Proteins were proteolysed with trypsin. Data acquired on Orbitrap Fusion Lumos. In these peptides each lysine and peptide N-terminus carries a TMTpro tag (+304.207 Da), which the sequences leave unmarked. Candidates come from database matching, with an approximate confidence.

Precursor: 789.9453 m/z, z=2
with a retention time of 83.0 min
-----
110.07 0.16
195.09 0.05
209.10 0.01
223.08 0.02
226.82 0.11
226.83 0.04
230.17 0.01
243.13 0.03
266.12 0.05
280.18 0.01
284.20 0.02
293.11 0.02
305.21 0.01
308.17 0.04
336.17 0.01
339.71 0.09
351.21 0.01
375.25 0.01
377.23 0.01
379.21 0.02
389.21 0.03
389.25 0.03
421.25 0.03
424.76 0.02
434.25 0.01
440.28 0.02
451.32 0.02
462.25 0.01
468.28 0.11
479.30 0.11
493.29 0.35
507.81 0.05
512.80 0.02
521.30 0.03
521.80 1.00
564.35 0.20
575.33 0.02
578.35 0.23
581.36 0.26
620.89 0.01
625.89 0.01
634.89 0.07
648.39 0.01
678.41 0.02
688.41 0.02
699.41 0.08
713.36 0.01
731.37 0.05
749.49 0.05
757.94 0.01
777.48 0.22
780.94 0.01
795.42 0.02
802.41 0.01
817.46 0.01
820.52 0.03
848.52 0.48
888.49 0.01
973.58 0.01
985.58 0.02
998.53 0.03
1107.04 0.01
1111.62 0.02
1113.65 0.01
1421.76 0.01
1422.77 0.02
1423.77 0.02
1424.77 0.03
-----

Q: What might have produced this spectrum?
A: {"YLPVAHGILEY": "99%"}

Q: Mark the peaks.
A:
* 110.07 = imm. H
* 195.09 = int. HG
* 209.10 = int. AH
* 243.13 = int. LE
* 266.12 = int. AHG
* 284.20 = int. GIL
* 293.11 = y2-H2O+
* 305.21 = tag ion
* 308.17 = int. VAH
* 379.21 = int. AHGI
* 421.25 = int. HGIL
* 440.28 = a1+
* 462.25 = int. PVAHG
* 468.28 = b1+
* 493.29 = b6++
* 512.80 = b7-H2O++
* 521.80 = b7++
* 575.33 = int. PVAHGI
* 578.35 = b8++
* 581.36 = b2+
* 625.89 = b9-H2O++
* 634.89 = b9++
* 678.41 = b3+
* 699.41 = b10++
* 713.36 = y6-H2O+
* 731.37 = y6+
* 749.49 = a4+
* 777.48 = b4+
* 780.94 = parent-H2O++
* 802.41 = y7+
* 820.52 = a5+
* 848.52 = b5+
* 985.58 = b6+
* 998.53 = y9+
* 1111.62 = y10+

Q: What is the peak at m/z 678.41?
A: The m/z 678.41 peak is b3+, meaning the first 3 residues (YLP), charge 1+.